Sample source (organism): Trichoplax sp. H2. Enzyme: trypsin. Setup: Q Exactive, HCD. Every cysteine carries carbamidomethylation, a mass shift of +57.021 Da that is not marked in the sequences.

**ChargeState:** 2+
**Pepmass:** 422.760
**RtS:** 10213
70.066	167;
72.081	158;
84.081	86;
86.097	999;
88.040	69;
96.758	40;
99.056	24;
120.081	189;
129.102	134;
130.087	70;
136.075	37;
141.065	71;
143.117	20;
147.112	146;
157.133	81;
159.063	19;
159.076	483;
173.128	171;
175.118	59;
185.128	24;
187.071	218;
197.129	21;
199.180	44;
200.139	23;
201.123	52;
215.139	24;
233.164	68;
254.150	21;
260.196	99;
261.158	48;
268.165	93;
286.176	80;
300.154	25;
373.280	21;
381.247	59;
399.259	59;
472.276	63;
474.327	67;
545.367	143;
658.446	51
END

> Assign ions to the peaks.
147.112 (y1 +K); 260.196 (y2 +I); 373.280 (y3 +I); 474.327 (y4 +T); 545.367 (y5 +A); 658.446 (y6 +L); 187.071 (b2 +DA); 300.154 (b3 +L); 129.102 (y1-H2O); 130.087 (y1-NH3); 88.040 (a1); 159.076 (a2); 157.133 (int. AL-CO); 185.128 (int. AL); 197.129 (int. TI-H2O); 215.139 (int. TI); 268.165 (int. LAT-H2O); 286.176 (int. LAT); 399.259 (int. LATI); 84.081 (imm K-NH3); 86.097 (imm L/I)

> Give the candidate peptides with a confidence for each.
* DALATIIK (99%)

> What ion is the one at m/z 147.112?
The signal at m/z 147.112 is annotated y1: the last residue (K), charge 1+.

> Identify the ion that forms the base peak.
m/z: 86.097 | Ion: imm L/I | Description: the immonium ion of leucine or isoleucine

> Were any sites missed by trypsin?
Count: 0.